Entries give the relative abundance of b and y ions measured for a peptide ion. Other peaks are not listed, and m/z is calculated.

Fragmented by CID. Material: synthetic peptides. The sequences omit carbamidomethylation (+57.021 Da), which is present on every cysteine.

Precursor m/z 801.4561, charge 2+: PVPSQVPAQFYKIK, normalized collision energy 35
608.340 4 b6
654.869 2 y11 2+
703.396 100 y12 2+
728.403 1 b13 2+
752.930 2 y13 2+
994.572 20 y8
1093.641 4 y9
1405.784 4 y12

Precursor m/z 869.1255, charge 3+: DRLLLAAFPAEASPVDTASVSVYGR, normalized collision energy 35
341.716 1 b6 2+
377.235 2 b7 2+
395.204 29 y3
450.769 2 b8 2+
494.272 24 y4
498.303 5 b4
499.295 4 b9 2+
527.762 2 y10 2+
534.814 3 b10 2+
577.296 2 y11 2+
581.304 100 y5
599.335 15 b11 2+
611.388 12 b5
625.822 85 y12 2+
634.854 17 b12 2+
669.338 37 y13 2+
678.370 65 b13 2+
680.373 34 y6
682.425 14 b6
704.857 6 y14 2+
726.896 5 b14 2+
753.462 40 b7
767.405 89 y7
769.378 13 y15 2+
776.430 20 b15 2+
804.897 4 y16 2+
833.944 6 b16 2+
838.442 41 y8
853.423 88 y17 2+
884.467 11 b17 2+
900.530 92 b8
919.986 42 b18 2+
926.957 35 y18 2+
939.489 28 y9
962.476 6 y19 2+
963.502 34 b19 2+
997.583 6 b9
1013.036 64 b20 2+
1054.516 43 y10
1056.552 46 b21 2+
1068.620 13 b10
1106.086 28 b22 2+
1111.079 3 y22 2+
1153.585 11 y11
1167.621 2 y23 2+
1187.618 34 b23 2+
1197.663 10 b11
1216.129 8 b24 2+
1250.638 91 y12
1268.700 19 b12
1337.670 23 y13
1355.732 44 b13
1408.707 6 y14
1537.749 1 y15
1551.853 2 b15
1705.839 2 y17

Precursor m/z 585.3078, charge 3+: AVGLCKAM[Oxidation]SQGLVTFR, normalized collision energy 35
171.113 2 b2
228.134 2 b3
315.176 2 b6 2+
322.187 1 y2
341.218 3 b4
410.737 1 y7 2+
423.235 7 y3
424.212 4 b8 2+
454.253 2 y8 2+
501.249 3 b5
522.303 20 y4
527.771 2 y9 2+
531.757 10 b10 2+
560.268 4 b11 2+
616.810 8 b12 2+
627.337 4 y11 2+
635.388 3 y5
666.344 5 b13 2+
692.409 14 y6
707.352 30 y12 2+
716.868 3 b14 2+
763.895 3 y13 2+
792.405 100 y14 2+
820.468 1 y7
847.416 2 b8
907.500 2 y8

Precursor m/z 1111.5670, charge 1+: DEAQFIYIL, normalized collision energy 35
591.241 4 b5
668.402 1 y5
704.325 17 b6
796.460 1 y6
867.388 37 b7
980.472 100 b8

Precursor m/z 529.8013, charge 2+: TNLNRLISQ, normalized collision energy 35
216.098 12 b2
234.108 58 y2
329.182 3 b3
347.193 7 y3
413.251 2 b7 2+
422.256 3 y7 2+
443.225 3 b4
456.767 3 b8 2+
460.277 3 y4
599.326 4 b5
616.378 3 y5
712.410 12 b6
730.421 12 y6
825.494 100 b7
843.505 13 y7
912.526 19 b8

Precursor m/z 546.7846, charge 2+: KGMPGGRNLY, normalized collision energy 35
182.081 1 y1
186.124 2 b2
317.164 11 b3
388.706 11 y7 2+
399.706 2 b8 2+
454.226 6 y8 2+
456.248 16 b9 2+
622.331 2 y5
679.352 7 y6
684.361 1 b7
776.405 100 y7
907.445 9 y8
964.467 38 y9

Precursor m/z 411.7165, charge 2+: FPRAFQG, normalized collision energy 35
204.098 5 y2
245.128 3 b2
310.171 3 b5 2+
338.182 9 y6 2+
351.166 14 y3
374.200 100 b6 2+
401.230 2 b3
472.267 4 b4
578.305 7 y5
619.335 19 b5
675.357 8 y6

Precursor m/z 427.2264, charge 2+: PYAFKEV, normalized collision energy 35
247.129 3 y2
261.123 36 b2
261.650 4 y4 2+
304.166 4 b5 2+
332.160 17 b3
368.687 64 b6 2+
375.224 7 y3
378.700 9 y6 2+
479.229 13 b4
522.292 16 y4
593.329 100 y5
607.324 12 b5
736.366 5 b6
756.393 28 y6

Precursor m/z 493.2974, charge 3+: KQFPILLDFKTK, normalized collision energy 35
248.160 5 y2
251.145 2 b4 2+
262.166 9 y4 2+
307.687 2 b5 2+
319.679 7 y5 2+
364.229 8 b6 2+
376.255 29 y3
404.229 10 b3
420.771 7 b7 2+
432.763 25 y7 2+
478.284 7 b8 2+
501.282 12 b4
523.324 24 y4
537.832 8 y9 2+
551.818 4 b9 2+
611.366 12 y10 2+
614.366 55 b5
615.866 23 b10 2+
638.351 100 y5
666.390 41 b11 2+
675.395 26 y11 2+
727.450 43 b6
751.435 47 y6
840.534 3 b7
864.519 17 y7
955.561 4 b8
1074.656 4 y9

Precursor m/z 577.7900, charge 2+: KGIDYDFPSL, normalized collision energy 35
219.134 3 y2
299.208 2 b3
316.187 56 y3
414.235 3 b4
463.255 9 y4
468.727 18 b8 2+
512.243 18 b9 2+
692.325 12 b6
741.345 2 y6
839.393 100 b7
1023.478 20 b9

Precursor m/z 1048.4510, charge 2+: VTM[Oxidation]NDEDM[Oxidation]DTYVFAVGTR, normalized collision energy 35
333.188 32 y3
432.257 21 y4
462.202 2 b4
503.294 42 y5
577.229 5 b5
650.362 100 y6
706.271 4 b6
749.430 43 y7
821.298 6 b7
912.494 21 y8
948.393 16 y16 2+
968.334 4 b8
998.917 5 y17 2+
1013.541 17 y9
1083.360 8 b9
1128.568 12 y10
1184.408 7 b10
1275.604 17 y11
1347.472 14 b11
1390.631 19 y12
1446.540 25 b12
1519.673 12 y13
1593.608 13 b13
1634.700 4 y14
1664.646 11 b14
1748.743 7 y15
1763.714 25 b15
1820.735 2 b16